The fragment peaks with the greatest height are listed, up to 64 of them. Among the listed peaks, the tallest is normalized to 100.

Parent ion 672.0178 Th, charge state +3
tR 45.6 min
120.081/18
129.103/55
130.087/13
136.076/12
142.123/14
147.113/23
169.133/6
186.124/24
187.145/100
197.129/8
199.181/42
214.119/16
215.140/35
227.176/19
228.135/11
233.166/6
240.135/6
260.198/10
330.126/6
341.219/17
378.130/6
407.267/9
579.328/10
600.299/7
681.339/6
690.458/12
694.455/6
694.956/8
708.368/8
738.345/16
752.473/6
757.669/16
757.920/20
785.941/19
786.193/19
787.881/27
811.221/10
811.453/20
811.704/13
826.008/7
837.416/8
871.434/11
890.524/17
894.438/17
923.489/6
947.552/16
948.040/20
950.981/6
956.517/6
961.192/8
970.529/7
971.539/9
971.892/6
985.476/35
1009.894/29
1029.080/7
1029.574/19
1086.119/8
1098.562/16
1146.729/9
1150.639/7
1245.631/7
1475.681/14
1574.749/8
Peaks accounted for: y4 (579.328); y5 +E (708.368); y6 +Y (871.434); y7 +N (985.476); y8 +I (1098.562); y9 +F (1245.631); y11 +DD (1475.681); y11++ (738.345); y12 +V (1574.749); y12++ (787.881); y13++ +V (837.416); y14++ +N (894.438); y15++ +L (950.981); b2 +IL (227.176); b3 +N (341.219); b9 (1029.574); a2 (199.181); internal DDF (378.130); imm. F (120.081); imm. Y (136.076)
Candidates, best first:
#1 ILNVVDDFINYEFKER | 99%
Modified residues: none; Formula: C93H140N22O28; Monoisotopic mass: 2013.0207 Da; Precursor error: +5.4 ppm; Bond coverage: 11 of 15; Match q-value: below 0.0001; Precursor neutral mass: 2013.032 Da

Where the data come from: The study's record names Nitratidesulfovibrio vulgaris str. Hildenborough and Methanococcus maripaludis S2. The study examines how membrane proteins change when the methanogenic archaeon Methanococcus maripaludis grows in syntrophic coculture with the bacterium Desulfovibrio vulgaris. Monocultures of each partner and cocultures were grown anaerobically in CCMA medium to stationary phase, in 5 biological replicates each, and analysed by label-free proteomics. The protein sample was treated with trypsin for digestion. The instrument in this experiment was Orbitrap Exploris 480; ions were fragmented by HCD.